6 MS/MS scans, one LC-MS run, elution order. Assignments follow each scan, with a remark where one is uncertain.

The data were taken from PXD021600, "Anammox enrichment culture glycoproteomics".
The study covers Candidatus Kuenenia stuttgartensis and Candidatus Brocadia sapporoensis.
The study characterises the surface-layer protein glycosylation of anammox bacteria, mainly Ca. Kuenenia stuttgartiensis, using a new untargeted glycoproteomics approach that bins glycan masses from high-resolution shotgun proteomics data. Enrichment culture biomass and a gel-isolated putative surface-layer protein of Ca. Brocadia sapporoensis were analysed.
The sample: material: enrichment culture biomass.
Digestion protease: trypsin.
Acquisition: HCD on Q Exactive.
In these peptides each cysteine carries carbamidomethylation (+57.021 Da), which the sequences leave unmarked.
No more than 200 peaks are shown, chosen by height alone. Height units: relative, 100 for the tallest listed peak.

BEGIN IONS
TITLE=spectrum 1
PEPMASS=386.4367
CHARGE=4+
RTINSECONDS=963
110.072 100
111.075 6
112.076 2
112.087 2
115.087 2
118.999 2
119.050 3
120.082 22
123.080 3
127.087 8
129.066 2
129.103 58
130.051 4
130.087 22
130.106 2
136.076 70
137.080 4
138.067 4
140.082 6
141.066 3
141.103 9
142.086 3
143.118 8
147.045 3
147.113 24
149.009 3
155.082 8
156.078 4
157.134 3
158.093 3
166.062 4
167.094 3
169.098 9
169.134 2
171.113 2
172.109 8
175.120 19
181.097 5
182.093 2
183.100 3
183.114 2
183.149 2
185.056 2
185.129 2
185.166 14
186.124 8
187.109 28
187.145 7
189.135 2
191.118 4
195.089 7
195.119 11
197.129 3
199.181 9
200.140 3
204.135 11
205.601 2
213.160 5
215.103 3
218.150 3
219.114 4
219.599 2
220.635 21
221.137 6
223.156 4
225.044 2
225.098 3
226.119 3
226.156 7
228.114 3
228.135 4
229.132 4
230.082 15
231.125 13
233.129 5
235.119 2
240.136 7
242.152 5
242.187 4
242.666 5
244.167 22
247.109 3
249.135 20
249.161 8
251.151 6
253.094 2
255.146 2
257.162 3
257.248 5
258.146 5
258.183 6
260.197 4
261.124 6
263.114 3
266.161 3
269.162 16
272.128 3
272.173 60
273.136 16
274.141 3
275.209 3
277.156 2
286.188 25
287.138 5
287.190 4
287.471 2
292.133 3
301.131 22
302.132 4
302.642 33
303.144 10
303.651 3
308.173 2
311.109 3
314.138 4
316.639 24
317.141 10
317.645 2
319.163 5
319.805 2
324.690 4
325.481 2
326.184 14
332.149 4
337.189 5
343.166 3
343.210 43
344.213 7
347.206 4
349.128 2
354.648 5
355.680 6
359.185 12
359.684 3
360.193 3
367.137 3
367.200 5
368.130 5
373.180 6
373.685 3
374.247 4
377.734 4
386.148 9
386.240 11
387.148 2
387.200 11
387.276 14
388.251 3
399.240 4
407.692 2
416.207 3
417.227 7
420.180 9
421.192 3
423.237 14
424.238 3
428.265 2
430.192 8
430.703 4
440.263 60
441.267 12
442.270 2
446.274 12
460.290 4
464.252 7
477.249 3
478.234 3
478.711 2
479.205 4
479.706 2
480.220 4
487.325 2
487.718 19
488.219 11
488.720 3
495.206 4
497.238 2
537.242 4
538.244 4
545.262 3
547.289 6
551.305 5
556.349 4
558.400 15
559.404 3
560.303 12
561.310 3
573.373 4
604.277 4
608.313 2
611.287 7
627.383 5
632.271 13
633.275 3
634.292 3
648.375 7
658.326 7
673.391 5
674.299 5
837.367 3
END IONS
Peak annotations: 110.072 immonium H, 111.075 immonium H 13C, 136.076 immonium Y, 137.080 immonium Y 13C, 172.109 y3 2+, 189.135 y1, 219.599 b3 2+, 220.635 y4 2+, 221.137 y4 2+ 13C, 269.162 y2-NH3, 273.136 a2, 274.141 a2 13C, 286.188 y2, 287.138 b7 3+, 287.190 y2 13C, 287.471 b7 3+ 13C, 301.131 b2, 302.132 b2 13C, 308.173 internal-GHI, 316.639 b5 2+, 317.141 b5 2+ 13C, 317.645 b5 2+ 13C2, 325.481 b8 3+, 326.184 y3-NH3, 332.149 internal-HGH, 343.210 y3, 344.213 y3 13C, 373.180 b6 2+, 373.685 b6 2+ 13C, 420.180 b3-H2O, 423.237 y4-NH3, 424.238 y4-NH3 13C, 440.263 y4, 441.267 y4 13C, 442.270 y4 13C2, 478.711 b8-H2O 2+, 479.205 b8-NH3 2+, 479.706 b8-NH3 2+ 13C, 480.220 internal-HIND, 487.718 b8 2+, 488.219 b8 2+ 13C, 488.720 b8 2+ 13C2, 604.277 a5, 632.271 b5, 633.275 b5 13C
Suggested sequence: HYHGHINDEPGPR[Methyl] (0.65)
Observed mass: 1541.718 Da

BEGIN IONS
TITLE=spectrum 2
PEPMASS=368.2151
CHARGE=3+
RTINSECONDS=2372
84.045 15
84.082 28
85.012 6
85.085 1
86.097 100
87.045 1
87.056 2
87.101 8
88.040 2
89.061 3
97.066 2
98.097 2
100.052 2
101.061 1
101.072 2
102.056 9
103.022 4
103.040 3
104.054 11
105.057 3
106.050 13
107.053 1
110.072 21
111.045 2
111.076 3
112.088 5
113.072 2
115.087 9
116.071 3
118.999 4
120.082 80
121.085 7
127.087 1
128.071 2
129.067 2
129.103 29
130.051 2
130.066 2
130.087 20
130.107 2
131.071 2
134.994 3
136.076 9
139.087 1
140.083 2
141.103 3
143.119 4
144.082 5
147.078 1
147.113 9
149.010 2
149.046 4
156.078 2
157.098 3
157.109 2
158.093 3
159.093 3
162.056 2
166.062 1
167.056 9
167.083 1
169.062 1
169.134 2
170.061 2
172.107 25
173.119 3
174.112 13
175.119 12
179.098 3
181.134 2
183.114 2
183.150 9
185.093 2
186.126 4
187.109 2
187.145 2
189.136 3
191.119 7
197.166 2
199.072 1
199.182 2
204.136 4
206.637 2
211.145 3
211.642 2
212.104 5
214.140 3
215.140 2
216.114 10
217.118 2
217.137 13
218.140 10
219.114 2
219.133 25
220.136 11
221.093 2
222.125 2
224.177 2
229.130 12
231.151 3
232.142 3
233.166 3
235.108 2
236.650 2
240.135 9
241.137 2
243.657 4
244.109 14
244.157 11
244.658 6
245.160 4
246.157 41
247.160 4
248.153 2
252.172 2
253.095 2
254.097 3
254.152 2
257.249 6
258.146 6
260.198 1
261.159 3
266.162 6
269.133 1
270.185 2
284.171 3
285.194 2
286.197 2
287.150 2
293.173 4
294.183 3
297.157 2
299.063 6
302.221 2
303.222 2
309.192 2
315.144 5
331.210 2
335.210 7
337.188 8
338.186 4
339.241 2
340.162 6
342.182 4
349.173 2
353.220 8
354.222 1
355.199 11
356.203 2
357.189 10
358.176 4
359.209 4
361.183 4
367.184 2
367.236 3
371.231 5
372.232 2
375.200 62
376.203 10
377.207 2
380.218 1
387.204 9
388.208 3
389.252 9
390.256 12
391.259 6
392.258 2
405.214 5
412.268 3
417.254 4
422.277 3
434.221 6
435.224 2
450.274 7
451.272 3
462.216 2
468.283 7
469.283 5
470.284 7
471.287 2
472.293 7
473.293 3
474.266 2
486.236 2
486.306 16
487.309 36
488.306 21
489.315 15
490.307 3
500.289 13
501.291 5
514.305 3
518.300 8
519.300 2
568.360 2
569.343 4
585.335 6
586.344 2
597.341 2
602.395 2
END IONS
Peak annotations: 84.045 immonium E-H2O, 84.082 immonium K-NH3, 85.085 immonium K-NH3 13C, 86.097 immonium L/I, 87.101 immonium L/I 13C, 102.056 a1, 120.082 immonium F, 121.085 immonium F 13C, 172.107 y1-NH3, 179.098 y3-H2O 2+, 183.150 internal-PI-CO, 189.136 y1, 211.145 internal-PI, 229.130 y2-NH3, 233.166 internal-IF-CO, 240.135 b2-H2O, 241.137 b2-H2O 13C, 246.157 y2, 247.160 y2 13C, 258.146 b2, 261.159 internal-IF, 284.171 y5-H2O 2+, 293.173 y5 2+, 353.220 b3-H2O, 354.222 b3-H2O 13C, 357.189 y3-H2O, 358.176 y3-NH3, 371.231 b3, 372.232 b3 13C, 375.200 y3, 376.203 y3 13C, 377.207 y3 13C2, 490.307 a4, 500.289 b4-H2O, 501.291 b4-H2O 13C, 518.300 b4, 519.300 b4 13C, 585.335 y5, 597.341 b5-H2O
Suggested sequence: EKIFPIEGR[Methyl] (0.65); else EKIFPIE[Methyl]GR (0.10)
Observed mass: 1101.623 Da

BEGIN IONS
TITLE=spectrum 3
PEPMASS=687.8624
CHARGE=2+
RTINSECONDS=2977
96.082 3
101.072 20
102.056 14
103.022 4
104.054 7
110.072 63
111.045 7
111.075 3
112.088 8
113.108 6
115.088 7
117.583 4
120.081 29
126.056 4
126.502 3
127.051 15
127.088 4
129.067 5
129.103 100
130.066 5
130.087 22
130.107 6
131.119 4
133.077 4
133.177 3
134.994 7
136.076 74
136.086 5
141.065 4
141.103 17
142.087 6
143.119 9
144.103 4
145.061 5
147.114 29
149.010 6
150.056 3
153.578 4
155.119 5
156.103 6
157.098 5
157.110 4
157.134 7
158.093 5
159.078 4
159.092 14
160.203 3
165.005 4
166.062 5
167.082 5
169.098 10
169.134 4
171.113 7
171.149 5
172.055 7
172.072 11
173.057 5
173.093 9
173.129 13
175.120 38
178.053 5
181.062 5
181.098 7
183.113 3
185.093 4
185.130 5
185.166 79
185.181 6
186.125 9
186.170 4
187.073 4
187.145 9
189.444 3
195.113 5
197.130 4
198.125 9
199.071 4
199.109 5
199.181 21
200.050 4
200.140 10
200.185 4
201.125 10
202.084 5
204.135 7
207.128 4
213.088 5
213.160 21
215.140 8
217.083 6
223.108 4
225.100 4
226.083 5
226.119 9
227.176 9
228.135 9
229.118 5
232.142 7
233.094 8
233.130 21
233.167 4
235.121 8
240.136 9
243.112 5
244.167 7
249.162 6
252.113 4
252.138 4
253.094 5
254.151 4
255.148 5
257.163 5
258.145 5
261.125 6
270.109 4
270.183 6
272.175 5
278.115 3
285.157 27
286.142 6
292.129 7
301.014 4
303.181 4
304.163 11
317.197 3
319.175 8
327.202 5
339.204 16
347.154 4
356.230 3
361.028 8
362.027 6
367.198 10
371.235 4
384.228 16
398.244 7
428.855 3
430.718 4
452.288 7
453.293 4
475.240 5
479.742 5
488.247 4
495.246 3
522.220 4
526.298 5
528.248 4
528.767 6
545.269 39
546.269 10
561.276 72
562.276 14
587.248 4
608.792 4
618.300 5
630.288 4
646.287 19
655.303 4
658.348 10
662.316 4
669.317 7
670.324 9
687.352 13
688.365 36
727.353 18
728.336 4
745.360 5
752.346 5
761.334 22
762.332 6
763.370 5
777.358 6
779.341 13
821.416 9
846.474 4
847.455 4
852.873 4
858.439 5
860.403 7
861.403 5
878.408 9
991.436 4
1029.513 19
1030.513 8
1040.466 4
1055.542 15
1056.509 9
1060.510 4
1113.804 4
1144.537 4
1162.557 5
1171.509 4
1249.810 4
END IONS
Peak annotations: 101.072 immonium Q, 112.088 immonium R-NH3, 157.110 y1-H2O, 158.093 y1-NH3, 159.092 immonium W, 175.120 y1, 185.166 a2, 186.170 a2 13C, 213.160 b2, 232.142 y2, 270.183 b3, 285.157 internal-IGN, 327.202 internal-NLV, 356.230 a4, 367.198 b4-NH3, 384.228 b4, 398.244 internal-IGNL, 561.276 y5, 562.276 y5 13C, 761.334 y6-H2O, 762.332 y6-H2O 13C, 779.341 y6, 860.403 y7-H2O, 861.403 y7-H2O 13C, 878.408 y7, 1162.557 y10
Suggested sequence: VIGNLVW[Dioxidation]SNQGR (0.90)
Backbone bonds with an ion: 8 of 11 | Observed mass: 1373.710 Da | Stretches of unproven order: V1-I2, S8-Q10

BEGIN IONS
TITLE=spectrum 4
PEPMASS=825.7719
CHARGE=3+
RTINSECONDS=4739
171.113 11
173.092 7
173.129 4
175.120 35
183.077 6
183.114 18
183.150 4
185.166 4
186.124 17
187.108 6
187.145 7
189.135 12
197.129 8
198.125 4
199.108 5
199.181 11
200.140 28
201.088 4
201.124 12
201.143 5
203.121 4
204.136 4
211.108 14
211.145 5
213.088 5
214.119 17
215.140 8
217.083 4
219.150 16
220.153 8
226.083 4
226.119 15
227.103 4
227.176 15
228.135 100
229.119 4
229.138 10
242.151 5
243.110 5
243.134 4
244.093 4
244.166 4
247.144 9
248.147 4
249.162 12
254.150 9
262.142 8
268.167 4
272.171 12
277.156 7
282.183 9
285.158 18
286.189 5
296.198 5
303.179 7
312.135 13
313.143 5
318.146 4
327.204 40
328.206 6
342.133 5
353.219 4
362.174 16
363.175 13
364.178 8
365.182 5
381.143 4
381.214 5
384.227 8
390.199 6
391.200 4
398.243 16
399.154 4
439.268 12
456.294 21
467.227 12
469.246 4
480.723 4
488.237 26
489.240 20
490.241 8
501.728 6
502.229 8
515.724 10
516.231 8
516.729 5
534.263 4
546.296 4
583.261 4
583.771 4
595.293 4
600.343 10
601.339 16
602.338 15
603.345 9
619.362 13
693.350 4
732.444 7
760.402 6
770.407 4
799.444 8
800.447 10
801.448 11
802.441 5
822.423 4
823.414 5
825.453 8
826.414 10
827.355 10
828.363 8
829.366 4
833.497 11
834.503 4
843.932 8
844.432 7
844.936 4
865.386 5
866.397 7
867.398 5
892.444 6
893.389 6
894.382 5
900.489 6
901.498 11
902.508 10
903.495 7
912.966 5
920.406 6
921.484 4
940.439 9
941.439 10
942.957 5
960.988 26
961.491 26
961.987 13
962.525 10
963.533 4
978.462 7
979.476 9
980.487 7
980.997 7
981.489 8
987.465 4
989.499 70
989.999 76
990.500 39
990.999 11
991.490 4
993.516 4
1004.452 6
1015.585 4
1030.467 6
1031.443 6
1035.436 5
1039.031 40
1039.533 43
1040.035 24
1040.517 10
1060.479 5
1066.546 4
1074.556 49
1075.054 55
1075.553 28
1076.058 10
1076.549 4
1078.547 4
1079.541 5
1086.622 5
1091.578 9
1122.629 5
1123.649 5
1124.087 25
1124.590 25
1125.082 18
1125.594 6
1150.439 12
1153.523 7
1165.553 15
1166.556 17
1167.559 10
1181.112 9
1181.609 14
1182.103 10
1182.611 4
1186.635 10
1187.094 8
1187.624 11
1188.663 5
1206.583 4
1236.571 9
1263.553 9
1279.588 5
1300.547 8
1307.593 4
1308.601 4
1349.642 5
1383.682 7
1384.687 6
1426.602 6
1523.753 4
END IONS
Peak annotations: 171.113 internal-VA, 175.120 y1, 186.124 internal-NV-CO, 187.145 internal-TL-CO, 197.129 internal-TL-H2O, 200.140 a2, 201.143 a2 13C, 211.108 b2-NH3, 214.119 internal-NV, 215.140 internal-TL, 228.135 b2, 229.138 b2 13C, 249.162 internal-LY-CO, 254.150 internal-VGP, 277.156 internal-LY, 282.183 internal-PAL, 285.158 internal-NVA, 327.204 b3, 328.206 b3 13C, 381.214 b4-NH3, 384.227 internal-NVAV, 398.243 b4, 439.268 y4-NH3, 456.294 y4, 546.296 y9 2+, 619.362 y5, 732.444 y6, 833.497 y7, 834.503 y7 13C, 843.932 y13 2+, 844.432 y13 2+ 13C, 844.936 y13 2+ 13C2, 960.988 y15 2+, 961.491 y15 2+ 13C, 961.987 y15 2+ 13C2, 989.499 y16 2+, 989.999 y16 2+ 13C, 990.500 y16 2+ 13C2, 990.999 y16 2+ 13C3, 1039.031 y17 2+, 1039.533 y17 2+ 13C, 1040.035 y17 2+ 13C2, 1074.556 y18 2+, 1075.054 y18 2+ 13C, 1075.553 y18 2+ 13C2, 1076.058 y18 2+ 13C3, 1091.578 y9, 1124.087 y19 2+, 1124.590 y19 2+ 13C, 1181.112 y20 2+, 1181.609 y20 2+ 13C, 1182.103 y20 2+ 13C2, 1182.611 y20 2+ 13C3, 1383.682 y11, 1384.687 y11 13C
Suggested sequence: INVAVGPHFRYEEETLYPALR via the M+1 peak (0.99)
Backbone bonds with an ion: 14 of 20 | Observed mass: 2474.294 Da (M+1 peak) | Stretches of unproven order: P7-H8, F9-R10, Y11-E12, P18-L20

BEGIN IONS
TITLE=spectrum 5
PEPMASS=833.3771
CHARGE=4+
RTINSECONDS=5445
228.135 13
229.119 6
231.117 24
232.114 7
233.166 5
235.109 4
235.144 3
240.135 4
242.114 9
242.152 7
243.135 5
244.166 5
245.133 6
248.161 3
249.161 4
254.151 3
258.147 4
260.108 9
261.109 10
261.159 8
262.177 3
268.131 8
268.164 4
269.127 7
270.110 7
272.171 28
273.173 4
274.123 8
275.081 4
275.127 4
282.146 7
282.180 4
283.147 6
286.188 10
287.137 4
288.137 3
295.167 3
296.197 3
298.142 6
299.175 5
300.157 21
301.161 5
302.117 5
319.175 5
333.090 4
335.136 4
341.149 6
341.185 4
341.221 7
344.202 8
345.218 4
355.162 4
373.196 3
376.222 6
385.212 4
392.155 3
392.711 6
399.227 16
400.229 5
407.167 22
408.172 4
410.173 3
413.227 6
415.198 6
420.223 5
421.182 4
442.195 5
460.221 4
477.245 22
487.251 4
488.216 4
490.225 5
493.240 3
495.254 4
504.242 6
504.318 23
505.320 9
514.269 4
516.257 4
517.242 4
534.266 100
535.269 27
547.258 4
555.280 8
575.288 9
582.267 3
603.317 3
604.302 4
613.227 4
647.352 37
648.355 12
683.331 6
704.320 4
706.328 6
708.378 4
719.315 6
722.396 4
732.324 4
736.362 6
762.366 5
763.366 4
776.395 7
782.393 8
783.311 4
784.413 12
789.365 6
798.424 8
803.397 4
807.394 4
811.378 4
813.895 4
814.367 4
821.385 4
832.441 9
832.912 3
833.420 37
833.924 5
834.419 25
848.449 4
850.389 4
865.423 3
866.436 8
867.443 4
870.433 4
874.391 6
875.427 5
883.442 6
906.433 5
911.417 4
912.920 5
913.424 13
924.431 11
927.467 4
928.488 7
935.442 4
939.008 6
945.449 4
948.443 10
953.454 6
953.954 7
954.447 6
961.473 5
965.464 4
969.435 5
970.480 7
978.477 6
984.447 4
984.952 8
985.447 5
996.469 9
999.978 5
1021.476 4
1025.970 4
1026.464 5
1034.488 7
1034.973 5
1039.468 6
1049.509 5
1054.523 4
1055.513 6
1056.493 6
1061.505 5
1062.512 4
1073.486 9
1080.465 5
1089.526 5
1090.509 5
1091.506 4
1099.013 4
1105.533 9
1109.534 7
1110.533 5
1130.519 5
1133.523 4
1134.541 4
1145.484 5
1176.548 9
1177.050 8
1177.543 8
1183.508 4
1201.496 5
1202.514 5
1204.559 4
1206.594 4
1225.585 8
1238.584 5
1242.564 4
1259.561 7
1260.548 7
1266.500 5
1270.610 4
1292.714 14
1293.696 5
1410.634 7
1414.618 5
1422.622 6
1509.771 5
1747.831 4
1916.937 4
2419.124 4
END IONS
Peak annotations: 228.135 internal-IGG, 231.117 b2, 282.146 internal-GEI-H2O, 300.157 internal-GEI, 301.161 internal-GEI 13C, 319.175 y3, 333.090 internal-CDG, 335.136 internal-YGN, 344.202 b3, 420.223 y4, 460.221 y5-NH3, 477.245 y5, 516.257 y6-H2O, 517.242 y6-NH3, 534.266 y6, 535.269 y6 13C, 647.352 y7, 648.355 y7 13C, 776.395 y8, 814.367 b7-H2O, 935.442 b16-H2O 2+, 948.443 y10, 953.454 y18 2+, 953.954 y18 2+ 13C, 1061.505 y20-H2O 2+, 1090.509 y21-NH3 2+, 1099.013 y21 2+
Suggested sequence: VMICVDNWDGAYPRPIYGNCDGEIGGTSGR via the M+1 peak (0.55); else VMICVDN[Deamidated]WDGAYPRPIYGNCDGEIGGTSGR (0.30)
Observed mass: 3329.479 Da (M+1 peak)

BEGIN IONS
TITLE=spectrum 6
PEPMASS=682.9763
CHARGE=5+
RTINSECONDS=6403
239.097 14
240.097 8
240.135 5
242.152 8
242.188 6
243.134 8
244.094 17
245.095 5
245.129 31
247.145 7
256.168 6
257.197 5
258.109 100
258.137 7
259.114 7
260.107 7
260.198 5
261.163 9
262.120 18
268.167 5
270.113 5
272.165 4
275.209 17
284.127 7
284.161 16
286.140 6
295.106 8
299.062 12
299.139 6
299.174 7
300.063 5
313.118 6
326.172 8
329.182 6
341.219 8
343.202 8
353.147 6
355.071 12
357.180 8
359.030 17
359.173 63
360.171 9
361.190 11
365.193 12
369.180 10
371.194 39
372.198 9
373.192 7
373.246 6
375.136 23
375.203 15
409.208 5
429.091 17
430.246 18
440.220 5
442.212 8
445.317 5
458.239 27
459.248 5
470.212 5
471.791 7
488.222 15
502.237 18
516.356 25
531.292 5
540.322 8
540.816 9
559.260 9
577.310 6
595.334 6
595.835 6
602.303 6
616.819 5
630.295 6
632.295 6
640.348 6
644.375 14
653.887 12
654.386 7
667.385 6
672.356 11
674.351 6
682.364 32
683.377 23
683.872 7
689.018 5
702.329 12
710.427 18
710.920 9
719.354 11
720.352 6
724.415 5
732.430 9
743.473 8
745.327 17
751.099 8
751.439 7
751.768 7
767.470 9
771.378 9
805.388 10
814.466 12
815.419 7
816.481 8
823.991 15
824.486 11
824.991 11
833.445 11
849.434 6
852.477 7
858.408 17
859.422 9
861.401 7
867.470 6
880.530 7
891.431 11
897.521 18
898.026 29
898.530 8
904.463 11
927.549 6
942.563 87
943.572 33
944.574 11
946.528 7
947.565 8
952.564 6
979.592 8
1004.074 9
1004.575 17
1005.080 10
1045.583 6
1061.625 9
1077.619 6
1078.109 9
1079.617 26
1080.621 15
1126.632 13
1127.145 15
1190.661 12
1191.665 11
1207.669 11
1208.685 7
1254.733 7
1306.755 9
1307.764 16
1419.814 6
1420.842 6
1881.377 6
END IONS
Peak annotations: 240.097 b3-H2O, 242.152 internal-AGI, 242.188 internal-IK, 244.094 internal-GAD, 245.095 internal-GAD 13C, 245.129 internal-PF, 247.145 internal-VF, 256.168 internal-AAL, 257.197 y2-H2O, 258.109 b3, 259.114 b3 13C, 260.107 internal-MGA, 262.120 internal-FN, 275.209 y2, 341.219 internal-NLL, 343.202 a4, 357.180 internal-GADI, 361.190 internal-VFN, 365.193 internal-VQH, 371.194 b4, 372.198 b4 13C, 373.192 internal-ALMG, 375.136 internal-MGAD, 375.203 internal-FNL, 445.317 y4, 471.791 y9 2+, 502.237 b5, 516.356 y5, 540.322 y10 2+, 559.260 b6, 595.334 y11-H2O 2+, 595.835 y11-NH3 2+, 602.303 a7, 630.295 b7, 653.887 y12 2+, 654.386 y12 2+ 13C, 710.427 y13 2+, 732.430 y7, 745.327 b8, 823.991 y15 2+, 824.486 y15 2+ 13C, 824.991 y15 2+ 13C2, 858.408 b9, 897.521 y16 2+, 898.026 y16 2+ 13C, 898.530 y16 2+ 13C2, 942.563 y9, 943.572 y9 13C, 944.574 y9 13C2, 1004.575 y18 2+, 1005.080 y18 2+ 13C, 1061.625 y10-H2O, 1078.109 y19 2+, 1079.617 y10, 1080.621 y10 13C, 1126.632 y20 2+, 1190.661 y11-NH3, 1191.665 y11-NH3 13C, 1207.669 y11, 1306.755 y12, 1419.814 y13
Suggested sequence: DAALMGADISTIPFN[Deamidated]VFNLLVQHPLTDAGIKK (0.75); else DAALMGADISTIPFNVFNLLVQHPLTDAGIKK via the M+1 peak (0.05)
Observed mass: 3409.845 Da